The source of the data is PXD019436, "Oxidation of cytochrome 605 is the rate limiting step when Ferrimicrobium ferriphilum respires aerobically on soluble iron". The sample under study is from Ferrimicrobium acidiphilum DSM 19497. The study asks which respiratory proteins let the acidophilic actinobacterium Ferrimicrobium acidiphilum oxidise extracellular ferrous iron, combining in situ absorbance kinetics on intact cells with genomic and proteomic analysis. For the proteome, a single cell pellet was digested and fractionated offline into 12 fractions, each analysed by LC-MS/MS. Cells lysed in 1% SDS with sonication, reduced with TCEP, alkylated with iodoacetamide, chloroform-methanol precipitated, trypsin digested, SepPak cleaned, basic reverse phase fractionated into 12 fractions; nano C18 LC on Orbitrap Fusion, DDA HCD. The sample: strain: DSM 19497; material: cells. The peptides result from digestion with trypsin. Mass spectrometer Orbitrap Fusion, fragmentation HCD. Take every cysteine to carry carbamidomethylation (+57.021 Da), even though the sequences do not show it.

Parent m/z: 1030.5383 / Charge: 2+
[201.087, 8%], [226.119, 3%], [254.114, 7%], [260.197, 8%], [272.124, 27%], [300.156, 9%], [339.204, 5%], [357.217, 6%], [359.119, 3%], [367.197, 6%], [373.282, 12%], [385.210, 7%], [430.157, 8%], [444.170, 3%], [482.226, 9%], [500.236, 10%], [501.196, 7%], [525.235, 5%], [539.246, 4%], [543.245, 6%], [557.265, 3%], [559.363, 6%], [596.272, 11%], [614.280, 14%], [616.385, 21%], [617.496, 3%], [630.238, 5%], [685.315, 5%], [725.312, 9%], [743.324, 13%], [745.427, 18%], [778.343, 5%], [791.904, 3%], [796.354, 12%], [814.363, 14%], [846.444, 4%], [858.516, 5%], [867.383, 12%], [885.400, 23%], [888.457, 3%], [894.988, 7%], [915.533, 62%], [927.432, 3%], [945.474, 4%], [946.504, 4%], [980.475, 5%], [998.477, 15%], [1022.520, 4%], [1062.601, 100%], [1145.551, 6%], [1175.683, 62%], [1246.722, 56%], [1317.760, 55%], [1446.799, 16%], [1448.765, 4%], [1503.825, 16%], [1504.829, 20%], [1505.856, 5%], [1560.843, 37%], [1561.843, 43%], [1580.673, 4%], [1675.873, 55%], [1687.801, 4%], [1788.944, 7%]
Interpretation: EAALN[Deamidated]GGEAAIFGLEGWLLK [confident, 99%]
Calculated monoisotopic mass: 2059.0626 Da
Protein: Aspartyl/asparaginyl beta-hydroxylase (FEAC_21390, A0A0D8FS92)
Location: 32-51
Protein's organism: Ferrimicrobium acidiphilum
Precursor neutral mass: 2059.062 Da
Stretches of unproven order: E1-A2, L19-K20
Ion assignments:
ion	m/z
y2	260.197
y3	373.282
y4	559.363
y5	616.385
y6	745.427
y7	858.516
y8	915.533
y9	1062.601
y10	1175.683
y11	1246.722
y12	1317.760
y13	1446.799
y14	1503.825
y15	1560.843
y16	1675.873
y17	1788.944
y17++	894.988
b2	201.087
b3	272.124
b4	385.210
b5	500.236
b6	557.265
b7	614.280
b8	743.324
b9	814.363
b10	885.400
b11	998.477
b12	1145.551
b17	1687.801
b3-H2O	254.114
b4-H2O	367.197
b5-H2O	482.226
b6-H2O	539.246
b7-H2O	596.272
b8-H2O	725.312
b9-H2O	796.354
b10-H2O	867.383
b11-H2O	980.475
a4	357.217
int. ALN[Deamidated]	300.156
int. N[Deamidated]GGE	359.119
y14 isotope	1504.829
y15 isotope	1561.843